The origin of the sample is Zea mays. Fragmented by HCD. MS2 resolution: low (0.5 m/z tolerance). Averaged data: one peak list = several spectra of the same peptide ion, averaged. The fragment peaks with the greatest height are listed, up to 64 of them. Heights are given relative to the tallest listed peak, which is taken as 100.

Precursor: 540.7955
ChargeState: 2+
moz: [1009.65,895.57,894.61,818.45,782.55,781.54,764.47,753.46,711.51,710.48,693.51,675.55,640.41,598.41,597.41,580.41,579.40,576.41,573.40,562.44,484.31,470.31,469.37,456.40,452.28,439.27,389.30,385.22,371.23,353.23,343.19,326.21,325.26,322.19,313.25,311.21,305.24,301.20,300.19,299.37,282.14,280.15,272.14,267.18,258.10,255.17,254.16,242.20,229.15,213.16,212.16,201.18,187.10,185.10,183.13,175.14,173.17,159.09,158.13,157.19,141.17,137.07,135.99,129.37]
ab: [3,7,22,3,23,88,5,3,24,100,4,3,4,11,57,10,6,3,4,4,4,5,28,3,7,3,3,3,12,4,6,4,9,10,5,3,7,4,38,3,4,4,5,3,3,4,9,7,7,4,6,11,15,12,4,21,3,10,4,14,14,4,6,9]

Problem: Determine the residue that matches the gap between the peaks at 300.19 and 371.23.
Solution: Observed 71.04, residue mass 71.04, matched to alanine (A).

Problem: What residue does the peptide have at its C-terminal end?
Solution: R, arginine.

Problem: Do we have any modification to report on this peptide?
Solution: None.

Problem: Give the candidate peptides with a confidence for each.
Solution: ADLALQFFR (99%)

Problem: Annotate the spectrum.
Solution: y1 at 175.14, y2 at 322.19, y3 at 469.37, y4 at 597.41, y5 at 710.48, y6 at 781.54, y7 at 894.61, y8 at 1009.65, b2 at 187.10, b3 at 300.19, b4 at 371.23, b5 at 484.31, y1-H2O at 157.19, y2-NH3 at 305.24, y3-NH3 at 452.28, y4-H2O at 579.40, y4-NH3 at 580.41, y5-NH3 at 693.51, y6-NH3 at 764.47, b3-H2O at 282.14, b4-H2O at 353.23, a2 at 159.09, a3 at 272.14, y3 isotope at 470.31, y4 isotope at 598.41, y5 isotope at 711.51, y6 isotope at 782.55, y7 isotope at 895.57

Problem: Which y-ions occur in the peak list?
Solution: y1, y2, y3, y4, y5, y6, y7 and y8.

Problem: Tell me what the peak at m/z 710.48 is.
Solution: m/z: 710.48 | Ion: y5 | Description: the last 5 residues (LQFFR), charge 1+